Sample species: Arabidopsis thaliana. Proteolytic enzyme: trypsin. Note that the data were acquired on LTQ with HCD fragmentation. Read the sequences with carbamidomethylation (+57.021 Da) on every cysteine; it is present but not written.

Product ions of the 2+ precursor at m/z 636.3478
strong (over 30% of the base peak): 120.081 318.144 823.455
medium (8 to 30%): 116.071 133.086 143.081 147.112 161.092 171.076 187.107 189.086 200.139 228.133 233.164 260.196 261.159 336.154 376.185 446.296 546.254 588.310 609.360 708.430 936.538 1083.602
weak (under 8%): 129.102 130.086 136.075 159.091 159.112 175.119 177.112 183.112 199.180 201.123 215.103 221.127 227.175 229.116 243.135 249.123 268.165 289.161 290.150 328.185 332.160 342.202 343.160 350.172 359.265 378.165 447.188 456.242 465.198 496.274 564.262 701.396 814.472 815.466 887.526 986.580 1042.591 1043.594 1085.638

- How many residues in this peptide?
  11 residues.

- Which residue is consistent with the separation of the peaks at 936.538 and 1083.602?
  The spacing comes out at 147.064. That corresponds to phenylalanine (F), residue mass 147.068.

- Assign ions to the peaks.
  120.081 = immonium F | 129.102 = y(1)-H2O | 130.086 = y(1)-NH3 | 136.075 = immonium Y | 147.112 = y(1) | 159.112 = internal SV-CO | 161.092 = a(2) | 171.076 = b(2)-H2O | 187.107 = internal SV | 189.086 = b(2) | 201.123 = internal LD-CO | 215.103 = internal DV | 221.127 = internal TF-CO | 229.116 = internal LD | 233.164 = internal FL-CO | 249.123 = internal TF | 260.196 = y(2) | 261.159 = internal FL | 318.144 = b(3)-H2O | 328.185 = internal LDV | 332.160 = internal VYS-H2O | 336.154 = b(3) | 350.172 = internal VYS | 359.265 = y(3) | 376.185 = internal FLD | 378.165 = internal DVY | 446.296 = y(4) | 465.198 = internal DVYS | 546.254 = b(5)-H2O | 564.262 = b(5) | 609.360 = y(5) | 708.430 = y(6) | 823.455 = y(7) | 936.538 = y(8) | 1083.602 = y(9)

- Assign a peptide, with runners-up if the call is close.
  STFLDVYSVLK [99%]

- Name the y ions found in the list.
  y1, y2, y3, y4, y5, y6, y7, y8 and y9.

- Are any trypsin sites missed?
  Zero missed sites.